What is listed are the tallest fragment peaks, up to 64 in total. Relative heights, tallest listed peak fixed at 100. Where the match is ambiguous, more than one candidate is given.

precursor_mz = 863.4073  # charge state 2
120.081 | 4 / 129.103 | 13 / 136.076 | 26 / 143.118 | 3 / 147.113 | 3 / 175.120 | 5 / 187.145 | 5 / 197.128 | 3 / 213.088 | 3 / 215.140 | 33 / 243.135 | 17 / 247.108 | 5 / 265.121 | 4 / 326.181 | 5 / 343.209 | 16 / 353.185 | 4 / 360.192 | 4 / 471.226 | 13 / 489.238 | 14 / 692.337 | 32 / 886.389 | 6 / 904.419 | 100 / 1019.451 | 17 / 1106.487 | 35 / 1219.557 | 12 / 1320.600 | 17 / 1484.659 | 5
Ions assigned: {"175.120": "y1", "343.209": "y3", "692.337": "y6", "904.419": "y8", "1019.451": "y9", "1106.487": "y10", "1219.557": "y11", "1320.600": "y12", "243.135": "b2", "326.181": "y3-NH3", "489.238": "b4-H2O", "215.140": "a2", "213.088": "internal DP", "247.108": "internal YT-H2O", "265.121": "internal YT", "136.076": "immonium Y"}
Call: ELYTLSDPDYGEPAR (confidence 0.99)
Chemical formula: C76H112N18O28
Calculated monoisotopic mass: 1724.7893 Da
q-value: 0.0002
Neutral mass: 1724.800 Da
Stretches of unproven order: E1-L2, P8-D9, Y10-E12, P13-A14

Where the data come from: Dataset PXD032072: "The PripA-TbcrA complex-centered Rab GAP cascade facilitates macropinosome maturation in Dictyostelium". In terms of species, the sample is from Dictyostelium discoideum. Peptides were produced with trypsin as the protease. Acquired on Q Exactive with HCD.